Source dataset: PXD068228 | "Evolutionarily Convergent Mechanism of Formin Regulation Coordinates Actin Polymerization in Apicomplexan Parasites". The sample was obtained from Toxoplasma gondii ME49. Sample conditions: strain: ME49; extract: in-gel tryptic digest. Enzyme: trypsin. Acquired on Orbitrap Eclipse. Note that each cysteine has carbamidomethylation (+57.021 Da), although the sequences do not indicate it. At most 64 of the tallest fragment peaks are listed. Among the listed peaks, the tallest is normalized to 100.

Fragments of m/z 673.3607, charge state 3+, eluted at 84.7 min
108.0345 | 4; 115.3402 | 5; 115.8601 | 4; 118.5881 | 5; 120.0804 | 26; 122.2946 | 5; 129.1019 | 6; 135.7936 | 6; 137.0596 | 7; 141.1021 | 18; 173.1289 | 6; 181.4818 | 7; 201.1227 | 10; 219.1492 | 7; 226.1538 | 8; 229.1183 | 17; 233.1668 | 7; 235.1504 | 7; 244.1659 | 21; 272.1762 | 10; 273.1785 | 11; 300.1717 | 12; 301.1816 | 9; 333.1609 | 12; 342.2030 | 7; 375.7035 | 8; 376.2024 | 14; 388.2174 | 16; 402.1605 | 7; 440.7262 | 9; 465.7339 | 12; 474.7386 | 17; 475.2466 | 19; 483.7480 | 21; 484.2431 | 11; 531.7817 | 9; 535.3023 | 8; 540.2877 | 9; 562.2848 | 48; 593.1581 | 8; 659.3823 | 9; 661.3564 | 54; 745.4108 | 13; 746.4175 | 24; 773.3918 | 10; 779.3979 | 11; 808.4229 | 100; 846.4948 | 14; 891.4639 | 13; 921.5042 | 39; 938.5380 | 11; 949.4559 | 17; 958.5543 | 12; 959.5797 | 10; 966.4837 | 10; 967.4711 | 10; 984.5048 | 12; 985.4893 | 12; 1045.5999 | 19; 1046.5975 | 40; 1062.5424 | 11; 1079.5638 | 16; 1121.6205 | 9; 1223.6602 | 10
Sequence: QFVGHNITSLLFVSSSGPK (confidence 99%)
Formula: C92H144N24O27
Bond coverage: 10 of 18
Source protein: Small-subunit processome Utp12 domain-containing protein (TGME49_203370, S8F2W4)
Protein's organism: Toxoplasma gondii
Precursor neutral mass: 2017.060 Da
Stretches of unproven order: Q1-T8, P18-K19
Fragment assignments: {"y8": 808.4229, "y7": 661.3564, "y6": 562.2848, "y9": 921.5042, "F immonium": 120.0804, "b9-H2O²⁺": 483.7480, "y2": 244.1659, "y5": 475.2466, "y4": 388.2174, "b10-H2O": 1079.5638, "b6-H2O²⁺": 333.1609, "b9": 984.5048, "b9-NH3²⁺": 484.2431, "b7-NH3": 779.3979, "internal-SL": 201.1227, "b9-H2O": 966.4837, "b9-NH3": 967.4711, "y3": 301.1816, "y13-H2O²⁺": 659.3823, "y11": 1121.6205, "b8-NH3²⁺": 440.7262, "b10-H2O²⁺": 540.2877, "y2-H2O": 226.1538, "y1-H2O": 129.1019, "internal-SL-CO": 173.1289}